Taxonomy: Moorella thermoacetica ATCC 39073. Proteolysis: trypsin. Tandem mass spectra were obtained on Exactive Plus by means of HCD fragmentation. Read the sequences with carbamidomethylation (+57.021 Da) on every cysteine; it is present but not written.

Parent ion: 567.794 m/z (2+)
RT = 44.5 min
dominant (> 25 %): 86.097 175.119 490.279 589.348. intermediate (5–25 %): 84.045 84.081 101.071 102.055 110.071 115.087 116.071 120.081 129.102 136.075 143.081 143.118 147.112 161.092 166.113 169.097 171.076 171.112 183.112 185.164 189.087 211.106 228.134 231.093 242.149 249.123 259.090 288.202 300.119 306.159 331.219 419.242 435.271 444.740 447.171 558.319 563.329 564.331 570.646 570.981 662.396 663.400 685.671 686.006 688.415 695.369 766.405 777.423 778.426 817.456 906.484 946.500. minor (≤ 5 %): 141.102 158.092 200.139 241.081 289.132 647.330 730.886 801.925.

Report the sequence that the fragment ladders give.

Precursor record: m/z 567.794 | charge 2+ | neutral mass 1133.573 Da.

y ions in order from the C-terminus, measured from water plus a proton (19.018):
y1 175.119: +156.101 = R
y2 306.159: +131.040 = M
y3 419.242: +113.083 = L/I
y4 490.279: +71.037 = A
y5 589.348: +99.069 = V
y6 688.415: +99.067 = V
y7 817.456: +129.041 = E
y8 946.500: +129.044 = E
From: last y ion; to: whole peptide (MH+); difference: 188.08 = perhaps G + M, or S + T (order unknown)

Stepping through the b ions from the N-terminus, beginning from a proton (1.007):
b2 189.087: +188.080 = perhaps G + M, or S + T (order unknown)
b4 447.171: +258.084 = perhaps E + E

These steps get as far as (188.080 Da)EEVVALMR, leaving the gaps open. Read L as L or I.

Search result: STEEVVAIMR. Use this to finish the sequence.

188.080: ST, 188.080 by calculation
Whole peptide: calculated 1133.575 Da, measured 1133.573.

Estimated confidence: 99%
Fragment assignments:
84.045  immonium E-H2O
86.097  immonium L/I
102.055  immonium E
143.118  VA-CO internal
158.092  y1-NH3
161.092  a2
171.076  b2-H2O
171.112  VA internal
175.119  y1
189.087  b2
241.081  EE-H2O internal
259.090  EE internal
289.132  y2-NH3
300.119  b3-H2O
306.159  y2
419.242  y3
447.171  b4
490.279  y4
589.348  y5
688.415  y6
817.456  y7
946.500  y8